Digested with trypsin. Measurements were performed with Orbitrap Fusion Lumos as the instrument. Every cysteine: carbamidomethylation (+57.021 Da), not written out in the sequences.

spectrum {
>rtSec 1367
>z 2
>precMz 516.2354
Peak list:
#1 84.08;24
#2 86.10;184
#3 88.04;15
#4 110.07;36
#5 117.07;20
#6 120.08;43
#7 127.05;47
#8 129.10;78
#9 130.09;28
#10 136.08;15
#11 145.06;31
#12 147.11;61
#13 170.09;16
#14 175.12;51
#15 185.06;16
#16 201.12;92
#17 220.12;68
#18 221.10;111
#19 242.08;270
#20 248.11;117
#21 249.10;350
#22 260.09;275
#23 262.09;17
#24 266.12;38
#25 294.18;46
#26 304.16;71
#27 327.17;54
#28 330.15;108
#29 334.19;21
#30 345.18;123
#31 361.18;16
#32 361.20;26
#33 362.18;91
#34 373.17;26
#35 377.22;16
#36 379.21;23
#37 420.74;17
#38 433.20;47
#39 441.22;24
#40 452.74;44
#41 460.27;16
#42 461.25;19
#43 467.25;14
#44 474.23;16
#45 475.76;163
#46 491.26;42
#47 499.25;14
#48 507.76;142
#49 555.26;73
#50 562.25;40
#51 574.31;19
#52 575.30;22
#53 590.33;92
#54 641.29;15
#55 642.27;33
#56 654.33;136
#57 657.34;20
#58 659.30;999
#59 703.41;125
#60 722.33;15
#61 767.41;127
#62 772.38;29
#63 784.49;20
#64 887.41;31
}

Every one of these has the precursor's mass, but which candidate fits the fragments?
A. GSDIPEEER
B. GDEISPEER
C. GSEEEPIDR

A, which is GSDIPEEER.

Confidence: very strong, 99%
Fragment assignments: 175.12 y1, 304.16 y2, 433.20 y3, 562.25 y4, 659.30 y5, 330.15 y5^2, 772.38 y6, 887.41 y7, 145.06 b2, 260.09 b3, 373.17 b4, 641.29 y5-18, 642.27 y5-17, 127.05 b2-18, 242.08 b3-18, 117.07 a2, 345.18 a4, 86.10 Imm-L/I, 88.04 Imm-D
Likely also present: QHIVNM(ox)FK (2+), giving 147.11 y1, 266.12 b2, 294.18 y2, 379.21 b3, 441.22 y3, 555.26 y4, 654.33 y5, 767.41 y6